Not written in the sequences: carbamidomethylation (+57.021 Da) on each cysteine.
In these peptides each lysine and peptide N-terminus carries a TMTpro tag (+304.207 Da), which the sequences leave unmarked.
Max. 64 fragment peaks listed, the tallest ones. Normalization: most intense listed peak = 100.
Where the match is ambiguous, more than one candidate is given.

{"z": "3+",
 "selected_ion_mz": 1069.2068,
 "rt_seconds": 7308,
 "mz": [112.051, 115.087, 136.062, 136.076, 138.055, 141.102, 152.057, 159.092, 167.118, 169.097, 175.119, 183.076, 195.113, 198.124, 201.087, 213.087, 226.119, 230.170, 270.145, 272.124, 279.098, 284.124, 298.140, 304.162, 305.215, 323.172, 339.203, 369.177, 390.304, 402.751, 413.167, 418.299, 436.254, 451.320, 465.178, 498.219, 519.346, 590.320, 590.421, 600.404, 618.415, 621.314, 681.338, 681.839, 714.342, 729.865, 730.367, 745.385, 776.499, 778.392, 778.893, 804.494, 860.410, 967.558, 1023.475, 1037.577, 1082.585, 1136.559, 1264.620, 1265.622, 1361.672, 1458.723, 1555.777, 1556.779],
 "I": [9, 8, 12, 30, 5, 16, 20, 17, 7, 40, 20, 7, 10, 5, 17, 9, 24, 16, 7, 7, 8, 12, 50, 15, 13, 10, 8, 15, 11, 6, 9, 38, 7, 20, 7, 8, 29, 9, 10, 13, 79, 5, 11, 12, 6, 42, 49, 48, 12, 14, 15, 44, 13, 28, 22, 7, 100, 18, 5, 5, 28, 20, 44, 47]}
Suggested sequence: ITVWYDPAEAEAPPPQIYDAQLEER
Certainty: very strong
Modifications: only the fixed ones
Formula: C140[13C]7H218N32[15N]2O46
Matched intensity: 90%
Bond coverage: 16 of 24
Residues whose order the peaks leave open: P7-A12, A20-E23
Labelled peaks:
175.119: y1
304.162: y2
745.385: y6
860.410: y7
1023.475: y8
1136.559: y9
1264.620: y10
1361.672: y11
681.338: y11^2
1458.723: y12
729.865: y12^2
1555.777: y13
778.392: y13^2
418.299: b1
519.346: b2
618.415: b3
804.494: b4
967.558: b5
1082.585: b6
600.404: b3-H2O
390.304: a1
590.421: a3
776.499: a4
141.102: PA-CO internal
167.118: PP-CO internal
169.097: PA internal
183.076: AE-H2O internal
195.113: PP internal
198.124: PQ-CO internal
201.087: AE internal
213.087: DP internal
226.119: PQ internal
272.124: AEA internal
279.098: YD internal
284.124: DPA internal
298.140: PAE internal
323.172: PPQ internal
339.203: PQI internal
369.177: PAEA internal
413.167: DPAE internal
436.254: PPQI internal
465.178: WYD internal
498.219: PAEAE internal
714.342: PPQIYD internal
136.076: imm(Y)
159.092: imm(W)
305.215: cleaved tag
681.839: y11^2+i
730.367: y12^2+i
778.893: y13^2+i
1265.622: y10+i
1556.779: y13+i

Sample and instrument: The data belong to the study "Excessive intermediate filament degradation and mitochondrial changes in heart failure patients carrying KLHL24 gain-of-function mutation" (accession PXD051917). The sample originates from Homo sapiens. Proteins were digested with trypsin. Which instrument and fragmentation? Orbitrap Exploris 480 and HCD.